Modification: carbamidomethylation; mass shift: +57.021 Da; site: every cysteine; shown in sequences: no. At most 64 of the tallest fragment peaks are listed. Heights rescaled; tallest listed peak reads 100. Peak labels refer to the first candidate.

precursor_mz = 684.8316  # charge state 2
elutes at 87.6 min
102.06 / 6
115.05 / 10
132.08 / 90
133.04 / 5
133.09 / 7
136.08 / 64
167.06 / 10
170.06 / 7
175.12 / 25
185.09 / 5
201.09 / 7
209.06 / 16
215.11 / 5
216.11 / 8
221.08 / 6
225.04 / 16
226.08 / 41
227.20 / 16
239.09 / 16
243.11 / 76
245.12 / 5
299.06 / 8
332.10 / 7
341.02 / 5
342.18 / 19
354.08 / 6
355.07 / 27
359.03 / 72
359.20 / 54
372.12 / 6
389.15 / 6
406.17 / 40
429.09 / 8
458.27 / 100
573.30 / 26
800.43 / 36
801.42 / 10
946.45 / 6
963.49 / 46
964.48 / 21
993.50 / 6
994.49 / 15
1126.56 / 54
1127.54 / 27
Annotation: {"458.27": "y4", "243.11": "b2", "136.08": "imm. Y", "359.20": "y3", "1126.56": "y9", "963.49": "y8", "226.08": "b2-NH3", "406.17": "b3", "800.43": "y7", "573.30": "y5", "175.12": "y1", "342.18": "y3-NH3", "389.15": "b3-NH3", "245.12": "y2-NH3", "215.11": "a2", "185.09": "int(PS)"}
Rank 1: NQYYNIDVPSR
How sure: 0.99
Modified residues: none
Monoisotopic mass: 1367.6470 Da
Error: +1.2 ppm
Matched intensity: 58%
Neutral mass: 1367.649 Da
Order not fixed by the main ion series: N1-Q2, N5-I6, P9-S10

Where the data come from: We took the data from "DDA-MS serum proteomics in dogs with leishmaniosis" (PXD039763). Organism(s): Canis lupus familiaris. Recorded for this sample: material: serum; extract: SCX elution 100 mM NH4HCO3. Enzymatic digestion was performed using trypsin. Analysis was carried out on Q Exactive.